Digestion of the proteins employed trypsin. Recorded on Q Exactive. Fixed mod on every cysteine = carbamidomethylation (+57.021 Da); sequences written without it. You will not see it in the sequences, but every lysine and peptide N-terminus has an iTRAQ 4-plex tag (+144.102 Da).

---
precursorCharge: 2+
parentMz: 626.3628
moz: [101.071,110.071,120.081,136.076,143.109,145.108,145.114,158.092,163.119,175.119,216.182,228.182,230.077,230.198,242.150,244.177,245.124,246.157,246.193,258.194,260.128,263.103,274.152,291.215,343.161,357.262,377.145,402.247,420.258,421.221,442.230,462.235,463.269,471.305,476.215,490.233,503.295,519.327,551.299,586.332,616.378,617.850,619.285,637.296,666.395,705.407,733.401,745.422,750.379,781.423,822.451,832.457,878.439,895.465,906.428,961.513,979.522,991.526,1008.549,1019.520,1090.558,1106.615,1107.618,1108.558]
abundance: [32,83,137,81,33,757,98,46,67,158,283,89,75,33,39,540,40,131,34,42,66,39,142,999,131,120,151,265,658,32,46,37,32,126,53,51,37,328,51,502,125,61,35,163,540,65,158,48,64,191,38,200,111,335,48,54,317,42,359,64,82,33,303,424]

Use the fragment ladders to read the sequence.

The neutral mass of the precursor (m/z 626.3628, 2+) is 1250.711 Da.

Series: y; read from: C-terminus; start: water plus a proton (19.018):
y1 291.215: +272.197 = K(+144.10)
y2 420.258: +129.043 = E
y3 519.327: +99.069 = V
y4 666.395: +147.068 = F
y5 781.423: +115.028 = D
y6 895.465: +114.042 = N
y7 1008.549: +113.084 = L/I
Last y -> MH+ (whole peptide): 243.17 = V with the terminal +144.10

b-ion ladder, read starting at the N-terminus, from a single proton (1.007):
b1 244.177: +243.170 = V with the terminal +144.10
b2 357.262: +113.085 = L/I
b3 471.305: +114.043 = N
b4 586.332: +115.027 = D
b5 733.401: +147.069 = F
b7 961.513: +228.112 = a gap consistent with D + L/I, or E + V, or M + P
What remains between the final b ion and the whole peptide (MH+, less water)? 272.19 = K(+144.10)

Match = VINDFVEK, mass (calc.) = 1250.711 Da. Telling L from I takes more than these masses.

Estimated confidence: firm
Explained peaks: 291.215 y1; 420.258 y2; 519.327 y3; 666.395 y4; 781.423 y5; 895.465 y6; 1008.549 y7; 244.177 b1; 357.262 b2; 471.305 b3; 586.332 b4; 733.401 b5; 961.513 b7; 402.247 y2-H2O; 878.439 y6-NH3; 991.526 y7-NH3; 216.182 a1; 705.407 a5; 617.850 parent-NH3 2+; 230.077 internal-ND; 263.103 internal-DF; 343.161 internal-IND; 377.145 internal-NDF; 476.215 internal-NDFV; 490.233 internal-INDF; 120.081 Imm-F; 145.108 cleaved tag